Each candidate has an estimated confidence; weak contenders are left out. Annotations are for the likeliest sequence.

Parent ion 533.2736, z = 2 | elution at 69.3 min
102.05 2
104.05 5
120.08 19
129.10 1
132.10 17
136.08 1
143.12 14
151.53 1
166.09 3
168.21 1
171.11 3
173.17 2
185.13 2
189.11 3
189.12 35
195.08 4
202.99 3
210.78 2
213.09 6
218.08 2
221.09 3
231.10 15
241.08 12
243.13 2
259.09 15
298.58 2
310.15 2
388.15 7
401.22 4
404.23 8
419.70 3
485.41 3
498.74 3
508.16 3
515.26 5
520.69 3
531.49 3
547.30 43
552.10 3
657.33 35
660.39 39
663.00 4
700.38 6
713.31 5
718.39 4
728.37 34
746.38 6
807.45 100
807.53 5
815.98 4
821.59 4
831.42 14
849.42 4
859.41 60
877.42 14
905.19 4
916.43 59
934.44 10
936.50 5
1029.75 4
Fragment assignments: y1 +L = 132.10, y2 +G = 189.12, y5 +RAM = 547.30, y6 +L = 660.39, y7 +F = 807.45, y7^2+ = 404.23, y8 +E = 936.50, b2 +EE = 259.09, b6 = 746.38, b7 +M = 877.42, b8 +G = 934.44, y2-18 = 171.11, b2-18 = 241.08, b3-18 = 388.15, b5-18 = 657.33, b6-18 = 728.37, b7-18 = 859.41, b8-18 = 916.43, a1 = 102.05, a2 = 231.10, a6 = 718.39, a7 = 849.42, immonium M = 104.05, immonium F = 120.08
Likeliest peptide: EEFLRAMGL
Confidence in the match: 0.99
Other possibilities: none in contention
Elemental formula: C47H76N12O14S; Theoretical neutral mass: 1064.5325 Da; Matched intensity: 80%; Backbone bonds with an ion: 7 of 8; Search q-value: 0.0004; Stretches of unproven order: R5-A6

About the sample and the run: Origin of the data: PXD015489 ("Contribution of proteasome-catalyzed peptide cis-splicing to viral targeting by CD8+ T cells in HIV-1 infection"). Organism(s): Homo sapiens. The study asks whether proteasome-catalyzed peptide cis-splicing generates HLA class I-bound HIV-1 epitopes on infected cells. HLA-I peptides were immunoprecipitated from HIV-1-infected and uninfected human cell lines (C8166 T cells and CD4.221 single HLA allele transfectants) and sequenced de novo by LC-MS/MS to find spliced viral peptides. Sample conditions: strain: C8166; material: T cell line cells; treatment: HIV-1 IIIB infection; extract: HLA class I-bound peptides (W6/32 immunoprecipitation). Proteolytic digestion was not part of the sample preparation. Instrument | Orbitrap Fusion Lumos.